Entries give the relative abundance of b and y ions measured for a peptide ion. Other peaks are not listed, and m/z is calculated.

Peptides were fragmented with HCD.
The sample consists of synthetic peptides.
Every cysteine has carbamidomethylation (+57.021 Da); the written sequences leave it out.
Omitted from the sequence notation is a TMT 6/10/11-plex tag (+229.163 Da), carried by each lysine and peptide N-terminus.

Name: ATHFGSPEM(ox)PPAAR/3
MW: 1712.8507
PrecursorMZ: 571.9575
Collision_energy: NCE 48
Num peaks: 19
175.119 42 y1
207.627 2 y4^2
246.156 6 y2
270.161 33 b3^2
301.207 50 b1
317.193 6 y3
343.695 9 b4^2
372.206 15 b5^2
402.255 100 b2
414.246 32 y4
415.722 8 b6^2
511.299 93 y5
528.769 3 b8^2
539.314 75 b3
686.382 7 b4
743.404 7 b5
787.377 2 y7
830.436 2 b6
884.429 1 y8

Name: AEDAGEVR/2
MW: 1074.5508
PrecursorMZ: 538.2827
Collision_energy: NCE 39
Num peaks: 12
175.119 79 y1
274.187 100 y2
301.207 9 b1
430.250 8 b2
460.251 8 y4
531.289 51 y5
545.277 58 b3
616.314 11 b4
646.315 7 y6
673.335 25 b5
802.378 76 b6
901.446 11 b7

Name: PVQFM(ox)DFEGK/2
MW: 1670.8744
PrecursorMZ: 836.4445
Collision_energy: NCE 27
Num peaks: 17
327.223 4 b1
376.276 17 y1
426.291 55 b2
433.297 72 y2
554.350 50 b3
562.340 12 y3
701.418 26 b4
709.408 100 y4
824.435 19 y5
848.454 5 b5
963.481 31 b6
971.471 9 y6
1110.549 5 b7
1118.539 8 y7
1239.592 10 b8
1246.598 5 y8
1296.613 4 b9

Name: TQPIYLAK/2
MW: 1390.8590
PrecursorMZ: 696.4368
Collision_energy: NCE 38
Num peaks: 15
331.218 71 b1
376.276 69 y1
447.313 54 y2
459.276 100 b2
531.331 2 y7^2
556.329 8 b3
560.397 34 y3
669.413 29 b4
723.460 39 y4
832.477 22 b5
836.544 7 y5
933.597 61 y6
945.561 13 b6
1016.598 7 b7
1061.656 5 y7

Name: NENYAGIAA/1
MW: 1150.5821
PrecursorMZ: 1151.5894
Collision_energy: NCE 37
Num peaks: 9
161.092 1 y2
344.213 47 b1
473.256 63 b2
587.299 100 b3
750.362 53 b4
821.399 36 b5
878.421 61 b6
991.505 10 b7
1062.542 4 b8

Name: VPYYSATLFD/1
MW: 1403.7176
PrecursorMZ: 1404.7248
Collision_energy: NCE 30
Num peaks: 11
281.113 3 y2
329.239 100 b1
426.291 7 b2
589.355 21 b3
752.418 25 b4
839.450 22 b5
910.487 19 b6
1011.535 31 b7
1076.494 9 y9
1124.619 20 b8
1271.687 10 b9

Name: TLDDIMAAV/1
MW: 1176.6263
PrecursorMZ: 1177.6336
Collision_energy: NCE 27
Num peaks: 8
331.218 10 b1
444.302 13 b2
559.329 40 b3
674.356 96 b4
787.440 73 b5
918.480 88 b6
989.518 100 b7
1060.555 90 b8

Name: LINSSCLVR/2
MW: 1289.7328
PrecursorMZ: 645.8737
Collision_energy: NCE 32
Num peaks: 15
175.119 100 y1
274.187 4 y2
343.254 70 b1
387.271 6 y3
456.338 33 b2
570.381 18 b3
634.334 10 y5
657.413 10 b4
721.366 17 y6
744.445 22 b5
835.409 54 y7
904.476 55 b6
948.493 90 y8
1017.560 58 b7
1116.628 43 b8

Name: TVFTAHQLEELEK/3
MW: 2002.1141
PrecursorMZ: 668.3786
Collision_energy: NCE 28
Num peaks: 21
376.276 20 y1
443.753 30 b6^2
505.318 32 y2
507.782 100 b7^2
559.319 4 y7^2
564.324 43 b8^2
577.355 2 b3
618.402 27 y3
627.848 11 y8^2
628.845 47 b9^2
663.367 16 y9^2
678.402 6 b4
693.367 47 b10^2
747.445 26 y4
749.440 28 b5
749.909 15 b11^2
814.430 9 b12^2
876.488 32 y5
886.498 13 b6
989.572 26 y6
1117.630 7 y7

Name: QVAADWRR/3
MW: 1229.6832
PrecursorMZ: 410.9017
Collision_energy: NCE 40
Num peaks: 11
166.114 2 y2^2
175.119 100 y1
259.153 38 y3^2
331.220 4 y2
358.229 39 b1
387.704 1 y6^2
457.297 15 b2
517.299 3 y3
528.334 9 b3
599.371 3 b4
714.398 7 b5

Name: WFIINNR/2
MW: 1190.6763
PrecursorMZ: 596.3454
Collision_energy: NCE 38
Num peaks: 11
175.119 73 y1
289.162 13 y2
403.205 14 y3
416.250 66 b1
516.289 22 y4
563.318 100 b2
629.373 25 y5
676.402 98 b3
776.441 64 y6
789.486 37 b4
903.529 17 b5

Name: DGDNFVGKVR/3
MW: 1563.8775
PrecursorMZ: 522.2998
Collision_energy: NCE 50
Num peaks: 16
175.119 53 y1
274.187 7 y2
344.737 3 y4^2
345.197 24 b1
394.271 2 y5^2
402.219 16 b2
467.805 2 y6^2
517.246 100 b3
524.827 3 y7^2
610.851 2 y9^2
631.289 67 b4
688.467 9 y4
778.357 14 b5
787.535 5 y5
877.425 3 b6
934.447 3 b7

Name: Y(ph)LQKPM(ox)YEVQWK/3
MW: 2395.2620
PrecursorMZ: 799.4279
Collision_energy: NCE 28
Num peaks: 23
345.710 1 y3^2
376.276 19 y1
473.200 6 b1
536.304 100 b4^2
562.355 21 y2
584.830 2 b5^2
586.284 3 b2
658.348 9 b6^2
663.342 12 y8^2
690.414 19 y3
714.343 7 b3
739.880 10 b7^2
789.482 15 y4
804.401 24 b8^2
841.971 7 y9^2
853.935 15 b9^2
906.000 3 y10^2
917.964 12 b10^2
962.542 4 y11^2
1011.004 2 b11^2
1071.600 7 b4
1081.588 4 y6
1325.676 6 y8